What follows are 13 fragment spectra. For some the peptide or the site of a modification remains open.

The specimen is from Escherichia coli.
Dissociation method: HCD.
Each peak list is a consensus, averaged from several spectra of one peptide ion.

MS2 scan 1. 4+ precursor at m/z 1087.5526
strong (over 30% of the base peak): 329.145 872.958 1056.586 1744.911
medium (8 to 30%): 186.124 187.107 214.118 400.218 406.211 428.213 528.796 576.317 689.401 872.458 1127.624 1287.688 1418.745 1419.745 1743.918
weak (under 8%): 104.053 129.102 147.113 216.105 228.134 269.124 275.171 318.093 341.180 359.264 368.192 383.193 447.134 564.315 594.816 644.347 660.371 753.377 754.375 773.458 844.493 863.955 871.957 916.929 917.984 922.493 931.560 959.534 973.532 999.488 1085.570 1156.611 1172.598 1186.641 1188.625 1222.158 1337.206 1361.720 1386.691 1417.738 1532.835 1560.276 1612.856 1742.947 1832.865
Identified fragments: imm(M) at 104.053; y1-18 at 129.102; y1 at 147.113; int(PGN) at 269.124; y2 at 275.171; int(SDD) at 318.093; int(PGNV) at 368.192; int(DVAP) at 383.193; y3 at 406.211; int(ESDD) at 447.134; y10(2+) at 528.796; y11(2+) at 564.315; y5 at 576.317; b11(2+) at 594.816; b12(2+) at 644.347; b6 at 660.371; y6 at 689.401; b7 at 773.458; b8 at 844.493; y9 at 959.534; b9 at 973.532; y10 at 1056.586; y11 at 1127.624; b11 at 1188.625; b12 at 1287.688; b15 at 1612.856
Peptide: KFGVEVIAETNVPLDPN[Deamidated]VHQ[Deamidated]AIAMVESDDVAPGNVLGIMQK
Reliability: highly likely, 90%

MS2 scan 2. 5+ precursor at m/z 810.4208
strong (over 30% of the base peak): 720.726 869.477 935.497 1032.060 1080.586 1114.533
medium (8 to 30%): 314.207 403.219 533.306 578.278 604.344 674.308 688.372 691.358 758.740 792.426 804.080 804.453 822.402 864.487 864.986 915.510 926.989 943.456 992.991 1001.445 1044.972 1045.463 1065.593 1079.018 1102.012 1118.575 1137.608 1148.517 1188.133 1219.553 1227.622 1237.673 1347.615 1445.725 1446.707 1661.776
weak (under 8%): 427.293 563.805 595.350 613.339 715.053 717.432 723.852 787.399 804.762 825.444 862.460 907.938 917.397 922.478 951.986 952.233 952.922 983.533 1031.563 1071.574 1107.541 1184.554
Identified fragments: y5 at 533.306; y6 at 604.344; y19(3+) at 688.372; y7 at 717.432; y20(3+) at 720.726; b12(2+) at 787.399; y8 at 804.453; y16(2+) at 869.477; y17(2+) at 926.989; y9 at 935.497; y18(2+) at 983.533; y19(2+) at 1032.060; y20-18(2+) at 1071.574; y20(2+) at 1080.586; b9 at 1227.622; b11 at 1445.725; b11 13C at 1446.707
Peptide: IIYDYFRQQFAQVTN[Deamidated]PPIDPLREAHVMSLATSIGR
Reliability: more likely than not, 75%
Not ruled out: IIYDYFRQQFAQ[Deamidated]VTNPPIDPLREAHVMSLATSIGR [less likely, 5%]
The fragments leave the site open.

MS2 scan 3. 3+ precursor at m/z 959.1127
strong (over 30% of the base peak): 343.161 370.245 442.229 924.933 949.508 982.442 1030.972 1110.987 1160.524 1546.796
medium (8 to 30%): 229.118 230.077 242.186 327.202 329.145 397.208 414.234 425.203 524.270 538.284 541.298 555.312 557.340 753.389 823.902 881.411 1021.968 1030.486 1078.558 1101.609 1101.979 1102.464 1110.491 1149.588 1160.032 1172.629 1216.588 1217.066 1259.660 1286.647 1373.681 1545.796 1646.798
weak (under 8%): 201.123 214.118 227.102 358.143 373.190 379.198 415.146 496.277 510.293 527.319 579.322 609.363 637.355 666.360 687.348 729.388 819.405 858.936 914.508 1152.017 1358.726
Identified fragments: a2 at 201.123; int(EP) at 227.102; b2 at 229.118; int(LVC[Carbamidomethyl]) at 373.190; int(AEPV) at 397.208; int(PN[Deamidated]SN[Deamidated]) at 415.146; b4-18 at 425.203; b5-18 at 538.284; y5 at 579.322; b6-18 at 637.355; y6 at 666.360; y13(2+) at 687.348; y7 at 753.389; y15(2+) at 823.902; y16(2+) at 881.411; y17(2+) at 924.933; y9 at 949.508; y18(2+) at 982.442; y19-18(2+) at 1021.968; y19(2+) at 1030.972; y10 at 1078.558; y20-18(2+) at 1101.979; y20-17(2+) at 1102.464; y20(2+) at 1110.987; y11 at 1149.588; y21-17(2+) at 1152.017; y21(2+) at 1160.524; y22(2+) at 1217.066; y12 at 1286.647; y13 at 1373.681; y15 at 1646.798
Peptide: IDN[Deamidated]VLVC[Carbamidomethyl]PN[Deamidated]SN[Deamidated]C[Carbamidomethyl]ISHAEPVSSSFAVR
Reliability: almost certain, 99%

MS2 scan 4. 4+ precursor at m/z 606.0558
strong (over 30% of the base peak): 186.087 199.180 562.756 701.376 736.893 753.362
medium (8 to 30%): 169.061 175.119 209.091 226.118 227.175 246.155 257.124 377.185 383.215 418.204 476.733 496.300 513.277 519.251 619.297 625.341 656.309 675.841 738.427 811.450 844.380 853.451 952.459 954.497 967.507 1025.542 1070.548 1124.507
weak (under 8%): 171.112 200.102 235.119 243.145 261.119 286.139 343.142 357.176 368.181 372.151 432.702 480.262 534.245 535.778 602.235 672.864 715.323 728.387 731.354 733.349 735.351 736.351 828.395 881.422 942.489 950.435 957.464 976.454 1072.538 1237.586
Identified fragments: int(LG) at 171.112; y1 at 175.119; a2 at 199.180; int(AQ) at 200.102; int(QP) at 226.118; b2 at 227.175; int(PH) at 235.119; int(LGD) at 286.139; int(PMN) at 343.142; int(LGDA) at 357.176; y7-18(2+) at 368.181; int(GDAQ) at 372.151; y7(2+) at 377.185; y4 at 418.204; y8-17(2+) at 432.702; y9(2+) at 476.733; y5 at 519.251; y10(2+) at 534.245; y11(2+) at 562.756; int(PMNMQ) at 602.235; y12(2+) at 619.297; y6 at 656.309; y13(2+) at 675.841; int(PMNMQL) at 715.323; y14-17(2+) at 731.354; y7 at 753.362; y8 at 881.422; y9 at 952.459; y18(2+) at 976.454; y11 at 1124.507; y12 at 1237.586
Peptide: ILN[Deamidated]KPMNMQLLGDAQPHTGGER
Reliability: more likely than not, 70%
Not ruled out: ILNKPMN[Deamidated]MQLLGDAQPHTGGER [less likely, 20%]
The fragments leave the site open.

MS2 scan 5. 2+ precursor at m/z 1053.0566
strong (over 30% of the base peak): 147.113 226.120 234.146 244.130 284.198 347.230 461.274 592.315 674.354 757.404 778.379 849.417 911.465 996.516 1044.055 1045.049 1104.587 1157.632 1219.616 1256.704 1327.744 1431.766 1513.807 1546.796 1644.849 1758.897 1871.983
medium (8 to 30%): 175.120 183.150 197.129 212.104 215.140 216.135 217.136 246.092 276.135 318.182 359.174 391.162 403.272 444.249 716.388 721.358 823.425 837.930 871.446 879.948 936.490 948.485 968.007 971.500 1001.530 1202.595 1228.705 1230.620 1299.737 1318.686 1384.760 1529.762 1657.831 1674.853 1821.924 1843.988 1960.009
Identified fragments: y1 at 147.113; y2-18 at 216.135; y2 at 234.146; int(MN) at 246.092; int(FQ) at 276.135; b3 at 284.198; int(GIF) at 318.182; y3 at 347.230; int(MNL) at 359.174; int(FQD) at 391.162; y4-17 at 444.249; y4 at 461.274; y5 at 592.315; b6 at 674.354; y13(2+) at 716.388; y6 at 721.358; b14(2+) at 757.404; y7 at 778.379; y15(2+) at 837.930; y8 at 849.417; b16(2+) at 879.948; y16(2+) at 911.465; b17(2+) at 936.490; y9 at 948.485; y17(2+) at 968.007; b18-17(2+) at 971.500; y18(2+) at 996.516; b9 at 1001.530; prec-18(2+) at 1044.055; y10 at 1104.587; b10 at 1157.632; y11-17 at 1202.595; y11 at 1219.616; a11 at 1228.705; b11 at 1256.704; a12 at 1299.737; y12 at 1318.686; b12 at 1327.744; b13 at 1384.760; y13 at 1431.766; b14 at 1513.807; y14-17 at 1529.762; y14 at 1546.796; b15 at 1644.849; y15-17 at 1657.831; y15 at 1674.853; b16 at 1758.897; y16 at 1821.924; a17 at 1843.988; b17 at 1871.983
Peptide: IGIFQDLVDRVAGEMNLSK
Reliability: almost certain, 99%

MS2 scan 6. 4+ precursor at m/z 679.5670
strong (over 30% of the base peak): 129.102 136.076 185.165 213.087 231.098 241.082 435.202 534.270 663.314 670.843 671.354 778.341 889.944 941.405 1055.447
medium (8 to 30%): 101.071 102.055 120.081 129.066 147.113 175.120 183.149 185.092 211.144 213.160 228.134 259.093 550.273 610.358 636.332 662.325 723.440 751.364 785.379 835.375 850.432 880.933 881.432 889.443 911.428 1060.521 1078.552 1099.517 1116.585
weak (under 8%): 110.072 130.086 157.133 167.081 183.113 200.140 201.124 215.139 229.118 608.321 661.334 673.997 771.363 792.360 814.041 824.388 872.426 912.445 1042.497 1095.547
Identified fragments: imm(E) at 102.055; imm(F) at 120.081; imm(Y) at 136.076; y1 at 175.120; a2 at 185.165; b2 at 213.160; y5 at 608.321; b7 at 771.363; y7 at 824.388; y14(2+) at 835.375; b8-18 at 881.432; y8 at 911.428; y8 13C at 912.445
Peptide: IVEENGEKFM[Oxidation]LFYGMSSESAM[Oxidation]KR
Reliability: more likely than not, 70%
Not ruled out: IVEENGEKFMLFYGM[Oxidation]SSESAM[Oxidation]KR [less likely, 20%]
The fragments leave the site open.

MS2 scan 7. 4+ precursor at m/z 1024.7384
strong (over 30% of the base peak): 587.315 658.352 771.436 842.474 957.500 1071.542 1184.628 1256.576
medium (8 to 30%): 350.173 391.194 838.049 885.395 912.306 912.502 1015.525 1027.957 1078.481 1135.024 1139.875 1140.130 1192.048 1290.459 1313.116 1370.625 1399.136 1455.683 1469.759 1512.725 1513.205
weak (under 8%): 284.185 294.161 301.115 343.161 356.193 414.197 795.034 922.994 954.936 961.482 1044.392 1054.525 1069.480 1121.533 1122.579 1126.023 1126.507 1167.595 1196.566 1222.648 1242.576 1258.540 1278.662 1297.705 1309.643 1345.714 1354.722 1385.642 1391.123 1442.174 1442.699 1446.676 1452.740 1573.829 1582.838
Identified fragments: y5(2+) at 294.161; y3 at 391.194; y5 at 587.315; y6 at 658.352; y7 at 771.436; y8 at 842.474; b14(2+) at 885.395; y9 at 957.500; b17(2+) at 1027.957; y10-18 at 1054.525; b18-18(2+) at 1069.480; b18(2+) at 1078.481; b19-18(2+) at 1126.023; b19-17(2+) at 1126.507; b19(2+) at 1135.024; y11-18 at 1167.595; b24-17(2+) at 1391.123; y14-18 at 1452.740
Peptide: IC[Carbamidomethyl]AC[Carbamidomethyl]C[Carbamidomethyl]ELHMDIRPLPGMTLN[Deamidated]ELN[Deamidated]GLLN[Deamidated]DALAPVSER
Reliability: about even, 50%
Not ruled out: IC[Carbamidomethyl]AC[Carbamidomethyl]C[Carbamidomethyl]ELHMDIR[Deamidated]PLPGMTLN[Deamidated]ELN[Deamidated]GLLNDALAPVSER [about even, 40%]
The fragments leave the site open.

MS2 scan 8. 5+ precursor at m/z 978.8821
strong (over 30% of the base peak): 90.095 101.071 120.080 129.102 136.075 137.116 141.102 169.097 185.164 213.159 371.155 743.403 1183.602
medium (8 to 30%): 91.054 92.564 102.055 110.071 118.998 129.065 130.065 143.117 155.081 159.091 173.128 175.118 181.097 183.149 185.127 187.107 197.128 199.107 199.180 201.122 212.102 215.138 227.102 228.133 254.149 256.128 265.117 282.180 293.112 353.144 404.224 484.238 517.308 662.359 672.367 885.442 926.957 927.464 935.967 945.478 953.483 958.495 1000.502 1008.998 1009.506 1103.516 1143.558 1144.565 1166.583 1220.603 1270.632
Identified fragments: imm(Q) at 101.071; imm(E) at 102.055; imm(H) at 110.071; imm(Y) at 136.075; y1 at 175.118; a2 at 185.164; b2 at 213.159; int(PAS) at 256.128; int(PASD) at 371.155; y3 at 404.224; int(PASDI) at 484.238; y4 at 517.308; y6 at 743.403; y8 at 958.495; y11-17 at 1166.583; y11 at 1183.602; y12 at 1270.632
Peptide: IVN[Deamidated]DGIKYVIGHLC[Carbamidomethyl]SSSTQPASDIYEDEGILMISPGATNPELTQR
Reliability: about even, 60%

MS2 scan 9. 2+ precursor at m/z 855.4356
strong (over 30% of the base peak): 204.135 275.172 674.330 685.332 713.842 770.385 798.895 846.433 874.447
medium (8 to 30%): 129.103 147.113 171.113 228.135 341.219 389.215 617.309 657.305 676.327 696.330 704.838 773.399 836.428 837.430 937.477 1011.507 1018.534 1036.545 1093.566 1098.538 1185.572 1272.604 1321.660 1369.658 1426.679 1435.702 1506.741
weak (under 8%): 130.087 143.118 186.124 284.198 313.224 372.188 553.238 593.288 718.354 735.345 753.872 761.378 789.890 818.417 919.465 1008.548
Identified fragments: y1-18 at 129.103; y1-17 at 130.087; a2 at 143.118; y1 at 147.113; b2 at 171.113; y2-18 at 186.124; y2 at 204.135; int(GIG) at 228.135; y3 at 275.172; b3 at 284.198; a4 at 313.224; b4 at 341.219; y4-17 at 372.188; y4 at 389.215; y12(2+) at 593.288; y6 at 617.309; y7-17 at 657.305; y7 at 674.330; y14-18(2+) at 676.327; y14(2+) at 685.332; y15-18(2+) at 704.838; y15(2+) at 713.842; b15(2+) at 718.354; b16(2+) at 753.872; y16-18(2+) at 761.378; y16(2+) at 770.385; y8 at 773.399; y17-18(2+) at 789.890; y17(2+) at 798.895; b9-18 at 818.417; b9 at 836.428; prec-18(2+) at 846.433; y9 at 874.447; b10-18 at 919.465; b10 at 937.477; a11 at 1008.548; y10 at 1011.507; b11-18 at 1018.534; b11 at 1036.545; b12 at 1093.566; y11 at 1098.538; y12 at 1185.572; y13 at 1272.604; b14 at 1321.660; y14 at 1369.658; y15 at 1426.679; b15 at 1435.702; b16 at 1506.741
Peptide: IGIGPSSSHTVGPMNAGK
Reliability: almost certain, 99%

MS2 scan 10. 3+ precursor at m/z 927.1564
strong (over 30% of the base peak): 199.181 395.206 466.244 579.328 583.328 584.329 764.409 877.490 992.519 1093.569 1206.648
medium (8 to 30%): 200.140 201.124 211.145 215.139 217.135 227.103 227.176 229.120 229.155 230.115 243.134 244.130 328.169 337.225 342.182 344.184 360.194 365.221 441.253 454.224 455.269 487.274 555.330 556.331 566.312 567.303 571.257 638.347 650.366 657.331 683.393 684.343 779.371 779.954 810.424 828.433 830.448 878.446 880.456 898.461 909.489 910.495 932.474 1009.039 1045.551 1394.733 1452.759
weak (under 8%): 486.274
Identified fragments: a2 at 199.181; b2 at 227.176; y3 at 395.206; y4 at 466.244; y5 at 579.328; y12-18(2+) at 638.347; y6 at 650.366; y7 at 764.409; y8 at 877.490; y9 at 992.519; y10 at 1093.569; y11 at 1206.648; y13 at 1394.733
Peptide: ILPM[Oxidation]VQDILTTSGTSLTDINALAYGR
Reliability: highly likely, 90%

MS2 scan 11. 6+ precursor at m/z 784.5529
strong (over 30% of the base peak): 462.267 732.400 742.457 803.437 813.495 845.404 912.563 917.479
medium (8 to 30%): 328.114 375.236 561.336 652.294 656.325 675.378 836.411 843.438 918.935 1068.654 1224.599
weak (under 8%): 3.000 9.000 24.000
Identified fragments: int(PDD) at 328.114; y3 at 375.236; y4 at 462.267; y5 at 561.336; y6 at 675.378; y7 at 732.400; y8 at 803.437; b9-18 at 836.411; y9 at 917.479; y12 at 1224.599
Peptide: IAPDDGALTFAAESALPGSPTHISTDHQGQFVFVGSYNAGNVSVTR
Reliability: about even, 60%

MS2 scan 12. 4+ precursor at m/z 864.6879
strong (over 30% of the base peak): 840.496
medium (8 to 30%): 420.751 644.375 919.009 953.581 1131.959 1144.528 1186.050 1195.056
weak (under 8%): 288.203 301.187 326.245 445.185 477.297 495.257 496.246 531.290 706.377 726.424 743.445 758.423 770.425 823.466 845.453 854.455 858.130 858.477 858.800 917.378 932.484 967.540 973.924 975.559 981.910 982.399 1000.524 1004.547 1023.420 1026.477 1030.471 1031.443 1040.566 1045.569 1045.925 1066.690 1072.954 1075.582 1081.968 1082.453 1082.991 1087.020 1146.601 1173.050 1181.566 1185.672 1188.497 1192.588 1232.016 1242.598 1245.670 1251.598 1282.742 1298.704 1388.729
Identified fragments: y2 at 288.203; b3 at 326.245; y7(2+) at 420.751; y8(2+) at 477.297; y4 at 531.290; y5 at 644.375; y6-17 at 726.424; y6 at 743.445; y7-17 at 823.466; y7 at 840.496; y8 at 953.581; y11 at 1282.742
Peptide: ILVC[Carbamidomethyl]GLN[Deamidated]PHAGEGGHMGTEEIDTIIPVLNELR
Reliability: highly likely, 90%

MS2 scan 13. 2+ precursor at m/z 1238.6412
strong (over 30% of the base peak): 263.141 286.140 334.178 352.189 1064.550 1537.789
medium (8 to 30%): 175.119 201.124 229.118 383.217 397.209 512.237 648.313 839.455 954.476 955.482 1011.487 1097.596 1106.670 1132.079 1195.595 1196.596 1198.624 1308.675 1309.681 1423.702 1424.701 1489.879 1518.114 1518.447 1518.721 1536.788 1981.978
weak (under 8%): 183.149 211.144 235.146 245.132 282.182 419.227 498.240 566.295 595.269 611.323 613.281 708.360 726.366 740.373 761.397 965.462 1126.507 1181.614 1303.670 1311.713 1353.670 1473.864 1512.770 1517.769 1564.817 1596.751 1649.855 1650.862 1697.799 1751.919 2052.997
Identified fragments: y1 at 175.119; y3 at 383.217; y4 at 498.240; y5 at 611.323; y6 at 740.373; y13-17(2+) at 761.397; b14 at 1537.789
Peptide: IVPLADDTILELM[Oxidation]PQAEIDAHR
Reliability: highly likely, 90%